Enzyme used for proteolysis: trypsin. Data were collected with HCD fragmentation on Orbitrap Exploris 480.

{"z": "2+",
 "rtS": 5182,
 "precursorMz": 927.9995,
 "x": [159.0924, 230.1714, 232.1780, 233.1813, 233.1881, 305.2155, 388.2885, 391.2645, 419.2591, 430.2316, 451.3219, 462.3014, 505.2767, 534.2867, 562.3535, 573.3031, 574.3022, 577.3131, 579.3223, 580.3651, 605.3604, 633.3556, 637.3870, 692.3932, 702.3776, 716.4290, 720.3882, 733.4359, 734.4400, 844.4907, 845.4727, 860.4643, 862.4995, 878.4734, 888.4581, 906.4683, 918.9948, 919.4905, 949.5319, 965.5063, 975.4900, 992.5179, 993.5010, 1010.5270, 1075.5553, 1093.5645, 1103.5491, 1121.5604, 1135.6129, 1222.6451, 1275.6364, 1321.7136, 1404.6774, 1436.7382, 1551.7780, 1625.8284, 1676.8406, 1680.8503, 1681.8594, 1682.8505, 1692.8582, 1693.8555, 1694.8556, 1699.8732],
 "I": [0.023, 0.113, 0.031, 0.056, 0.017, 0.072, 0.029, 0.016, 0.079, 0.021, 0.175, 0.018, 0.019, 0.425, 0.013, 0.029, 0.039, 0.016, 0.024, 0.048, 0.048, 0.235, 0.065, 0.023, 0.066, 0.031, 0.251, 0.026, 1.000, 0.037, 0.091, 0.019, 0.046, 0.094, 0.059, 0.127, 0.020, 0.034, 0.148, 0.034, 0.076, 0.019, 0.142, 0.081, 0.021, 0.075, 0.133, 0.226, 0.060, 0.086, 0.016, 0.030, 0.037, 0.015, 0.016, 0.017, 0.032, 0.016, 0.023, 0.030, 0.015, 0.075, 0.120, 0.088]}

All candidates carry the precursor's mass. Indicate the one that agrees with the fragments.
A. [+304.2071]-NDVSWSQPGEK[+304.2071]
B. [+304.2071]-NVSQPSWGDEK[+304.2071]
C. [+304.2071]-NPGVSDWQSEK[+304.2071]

Answer: A
b and y ions matched to peaks: 19 for A, 7 for B and 6 for C.

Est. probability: 0.99
Fragment ions: 159.09: imm W, 305.22: intact tag, 391.26: a1, 419.26: b1, 451.32: y1, 534.29: b2, 562.35: y2-H2O, 580.37: y2, 605.36: a3, 633.36: b3, 637.39: y3, 692.39: a4, 702.38: b4-H2O, 716.43: y4-H2O, 720.39: b4, 734.44: y4, 844.49: y5-H2O, 845.47: y5-NH3, 862.50: y5, 878.47: a5, 888.46: b5-H2O, 906.47: b5, 918.99: precursor-H2O^2+, 919.49: precursor-NH3^2+, 949.53: y6, 965.51: a6, 975.49: b6-H2O, 993.50: b6, 1093.56: a7, 1103.55: b7-H2O, 1121.56: b7, 1135.61: y7, 1222.65: y8, 1275.64: b9, 1321.71: y9, 1404.68: b10, 1436.74: y10